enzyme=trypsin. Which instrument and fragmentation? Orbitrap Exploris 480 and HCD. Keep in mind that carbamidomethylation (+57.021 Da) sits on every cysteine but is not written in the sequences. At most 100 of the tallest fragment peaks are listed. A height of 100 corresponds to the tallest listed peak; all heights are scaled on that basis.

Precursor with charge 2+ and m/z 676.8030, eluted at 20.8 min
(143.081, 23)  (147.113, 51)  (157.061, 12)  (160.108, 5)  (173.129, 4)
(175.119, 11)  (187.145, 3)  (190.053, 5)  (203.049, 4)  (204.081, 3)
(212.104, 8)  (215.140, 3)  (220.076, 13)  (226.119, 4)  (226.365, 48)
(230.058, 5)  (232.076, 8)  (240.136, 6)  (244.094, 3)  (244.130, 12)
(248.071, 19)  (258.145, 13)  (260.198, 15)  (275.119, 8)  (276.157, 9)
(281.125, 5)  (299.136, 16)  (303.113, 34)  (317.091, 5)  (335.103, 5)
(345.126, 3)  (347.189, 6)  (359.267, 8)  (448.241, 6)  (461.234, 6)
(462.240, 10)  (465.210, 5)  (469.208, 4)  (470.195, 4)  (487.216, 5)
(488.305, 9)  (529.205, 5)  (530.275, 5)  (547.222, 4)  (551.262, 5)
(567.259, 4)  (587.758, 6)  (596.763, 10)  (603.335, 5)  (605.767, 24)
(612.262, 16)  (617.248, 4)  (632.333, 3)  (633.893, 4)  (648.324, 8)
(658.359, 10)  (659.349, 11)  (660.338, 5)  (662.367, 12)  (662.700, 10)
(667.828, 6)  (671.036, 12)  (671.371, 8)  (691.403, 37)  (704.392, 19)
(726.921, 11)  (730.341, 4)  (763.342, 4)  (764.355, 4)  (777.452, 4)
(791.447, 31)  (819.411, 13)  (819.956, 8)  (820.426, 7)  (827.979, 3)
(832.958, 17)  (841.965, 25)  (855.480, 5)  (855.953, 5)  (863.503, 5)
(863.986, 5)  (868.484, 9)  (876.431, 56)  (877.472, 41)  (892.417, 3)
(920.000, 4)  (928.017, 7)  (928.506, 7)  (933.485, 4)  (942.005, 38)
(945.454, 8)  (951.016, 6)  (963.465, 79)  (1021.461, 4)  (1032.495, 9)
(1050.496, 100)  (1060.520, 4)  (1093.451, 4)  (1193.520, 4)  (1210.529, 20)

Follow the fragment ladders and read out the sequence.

The precursor ion (m/z 676.8030, charge 2+) has a neutral mass of 1351.591 Da.

From a start of water plus a proton (19.018), the y ions read from the C-terminal end:
y1 147.113: +128.095 = K
y2 260.198: +113.085 = L/I
y3 359.267: +99.069 = V
y4 488.305: +129.038 = E
y5 603.335: +115.030 = D
y7 819.411: +216.076 = maybe D + T, or E + S; order not shown
y8 876.431: +57.020 = G
y9 963.465: +87.034 = S
y10 1050.496: +87.031 = S
y11 1210.529: +160.033 = C(+57.02)
Step from the last y ion to MH+: 142.07 = perhaps A + A

b ions, from the N-terminus, starting at a proton (1.007):
b2 143.081: +142.074 = perhaps A + A
b3 303.113: +160.032 = C(+57.02)

These steps get as far as {142.074}CSSG{216.076}DEVLK, leaving the gaps open. L = Leu or Ile.

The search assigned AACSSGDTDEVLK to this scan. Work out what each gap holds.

- AA: calculated 142.074, observed 142.074
- DT: calculated 216.075, observed 216.076
The peptide's calculated mass is 1351.593 Da.

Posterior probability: 99%
Fragment annotation: y1 +K 147.113; y2 +L 260.198; y3 +V 359.267; y4 +E 488.305; y5 +D 603.335; y7 +DT 819.411; y8 +G 876.431; y9 +S 963.465; y10 +S 1050.496; y11 +C 1210.529; y11++ 605.767; b2 +AA 143.081; b3 +C 303.113; y9-H2O 945.454; y10-H2O 1032.495; y11-H2O++ 596.763; a3 275.119; internal AC-CO 204.081; internal CS-CO 220.076; internal CS-H2O 230.058; internal AC 232.076; internal CS 248.071; internal CSS-H2O 317.091; internal CSS 335.103